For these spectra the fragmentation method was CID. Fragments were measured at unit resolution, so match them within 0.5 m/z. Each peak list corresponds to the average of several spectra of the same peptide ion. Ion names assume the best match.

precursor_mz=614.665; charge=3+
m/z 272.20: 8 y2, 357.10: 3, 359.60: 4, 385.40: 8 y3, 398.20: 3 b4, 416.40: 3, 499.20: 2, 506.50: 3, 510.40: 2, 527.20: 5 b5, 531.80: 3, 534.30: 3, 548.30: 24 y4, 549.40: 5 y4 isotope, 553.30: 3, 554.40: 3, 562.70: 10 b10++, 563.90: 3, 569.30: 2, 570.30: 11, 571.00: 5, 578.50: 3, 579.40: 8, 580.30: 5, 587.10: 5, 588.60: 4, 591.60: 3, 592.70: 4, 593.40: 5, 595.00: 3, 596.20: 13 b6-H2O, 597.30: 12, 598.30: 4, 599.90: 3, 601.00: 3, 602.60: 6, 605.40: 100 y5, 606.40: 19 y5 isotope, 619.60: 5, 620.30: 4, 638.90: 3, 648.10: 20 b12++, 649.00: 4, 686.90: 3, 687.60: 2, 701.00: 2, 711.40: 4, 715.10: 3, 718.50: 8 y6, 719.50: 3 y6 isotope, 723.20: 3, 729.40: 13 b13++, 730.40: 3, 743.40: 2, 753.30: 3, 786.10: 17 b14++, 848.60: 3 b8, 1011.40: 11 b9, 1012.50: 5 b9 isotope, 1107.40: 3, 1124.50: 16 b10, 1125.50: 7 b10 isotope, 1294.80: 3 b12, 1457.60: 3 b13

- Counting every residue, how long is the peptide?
  A total of 16 residues.

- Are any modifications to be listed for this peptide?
  None to report.

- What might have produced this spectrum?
  IANVESSFYLLGYIPR
ID confidence: confident, 99%

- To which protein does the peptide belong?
  Probable coatomer subunit beta' (sec27, O42937), residues 554 to 569.